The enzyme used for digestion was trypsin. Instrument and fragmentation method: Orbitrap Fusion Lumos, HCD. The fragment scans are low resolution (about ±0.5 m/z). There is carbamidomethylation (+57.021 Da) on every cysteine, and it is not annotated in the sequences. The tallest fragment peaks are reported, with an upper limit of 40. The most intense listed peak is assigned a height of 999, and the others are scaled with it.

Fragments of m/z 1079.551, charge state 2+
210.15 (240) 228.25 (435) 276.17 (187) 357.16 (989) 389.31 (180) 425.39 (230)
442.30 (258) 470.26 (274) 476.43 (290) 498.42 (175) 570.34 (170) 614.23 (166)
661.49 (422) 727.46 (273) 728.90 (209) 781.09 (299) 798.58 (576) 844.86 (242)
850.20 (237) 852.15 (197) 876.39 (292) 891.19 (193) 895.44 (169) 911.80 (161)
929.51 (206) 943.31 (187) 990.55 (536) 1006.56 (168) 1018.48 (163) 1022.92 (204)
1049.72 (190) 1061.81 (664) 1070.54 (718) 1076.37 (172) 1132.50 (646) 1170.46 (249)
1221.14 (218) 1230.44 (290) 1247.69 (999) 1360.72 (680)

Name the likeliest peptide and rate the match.
- INELQEALDAANSKNASLEK (confident)

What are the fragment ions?
210.15: b2-H2O | 228.25: b2 | 276.17: y2 | 357.16: b3 | 389.31: y3 | 442.30: a4 | 470.26: b4 | 476.43: y4 | 570.34: a5 | 661.49: y6 | 727.46: b6 | 781.09: y15++ | 798.58: b7 | 844.86: y16++ | 876.39: y8 | 990.55: y9 | 1006.56: b19++ | 1061.81: y10 | 1070.54: parent-H2O++ | 1132.50: y11 | 1247.69: y12 | 1360.72: y13

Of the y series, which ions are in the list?
y2, y3, y4, y6, y8, y9, y10, y11, y12, y13, y15 and y16.

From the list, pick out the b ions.
b2, b3, b4, b6, b7 and b19.